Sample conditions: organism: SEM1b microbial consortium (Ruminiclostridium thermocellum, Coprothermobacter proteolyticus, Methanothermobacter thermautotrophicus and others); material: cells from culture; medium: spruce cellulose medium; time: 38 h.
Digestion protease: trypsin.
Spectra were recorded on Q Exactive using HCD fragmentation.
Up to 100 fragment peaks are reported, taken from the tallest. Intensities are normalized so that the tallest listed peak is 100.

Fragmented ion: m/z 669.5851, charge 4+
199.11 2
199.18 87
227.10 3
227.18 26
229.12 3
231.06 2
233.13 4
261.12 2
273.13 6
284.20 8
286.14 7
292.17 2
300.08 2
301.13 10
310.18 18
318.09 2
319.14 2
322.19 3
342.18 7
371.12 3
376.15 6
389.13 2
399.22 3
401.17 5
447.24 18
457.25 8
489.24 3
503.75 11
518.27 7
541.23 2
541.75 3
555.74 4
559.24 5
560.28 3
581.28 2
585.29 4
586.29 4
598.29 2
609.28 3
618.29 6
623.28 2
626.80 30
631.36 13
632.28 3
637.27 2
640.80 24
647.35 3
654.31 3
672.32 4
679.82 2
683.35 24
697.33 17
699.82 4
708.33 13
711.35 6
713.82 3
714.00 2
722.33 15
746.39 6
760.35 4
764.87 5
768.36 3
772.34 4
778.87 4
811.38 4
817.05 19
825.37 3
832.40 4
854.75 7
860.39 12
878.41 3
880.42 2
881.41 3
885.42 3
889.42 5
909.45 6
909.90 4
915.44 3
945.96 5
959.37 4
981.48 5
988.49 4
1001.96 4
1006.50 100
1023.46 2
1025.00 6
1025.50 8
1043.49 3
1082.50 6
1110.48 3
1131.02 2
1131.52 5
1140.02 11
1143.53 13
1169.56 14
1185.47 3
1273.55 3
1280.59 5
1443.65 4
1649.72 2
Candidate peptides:
1) ILGLDDSALKDNNHYPYDLAHYK, 0.99
PTMs: none
Elemental formula: C121H179N31O38
Precursor mass error: +3.2 ppm
Intensity explained: 63%
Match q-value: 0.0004
Peak labels:
199.18 → a2
227.18 → b2
229.12 → internal LD
231.06 → internal DD
233.13 → internal YP-CO
261.12 → internal YP
273.13 → internal HY-CO
284.20 → b3
286.14 → internal GLD
292.17 → y2-H2O
300.08 → internal DDS-H2O
301.13 → internal HY
310.18 → y2
318.09 → internal DDS
322.19 → internal LAH
376.15 → internal PYD
389.13 → internal DDSA
399.22 → internal LGLD
401.17 → internal GLDD
447.24 → y3
489.24 → internal PYDL
503.75 → y8(2+)
518.27 → y4
560.28 → internal PYDLA
585.29 → y9(2+)
631.36 → y5
697.33 → internal PYDLAH
746.39 → y6
760.35 → y19(3+)
817.05 → y21(3+)
825.37 → y13(2+)
854.75 → y22(3+)
880.42 → y14-H2O(2+)
889.42 → y14(2+)
909.45 → y7
945.96 → y15(2+)
981.48 → y16(2+)
988.49 → y8-H2O
1006.50 → y8
1025.00 → y17(2+)
1025.50 → y17(2+) isotope
1082.50 → y18(2+)
1131.02 → y19-H2O(2+)
1131.52 → y19-NH3(2+)
1140.02 → y19(2+)
1169.56 → y9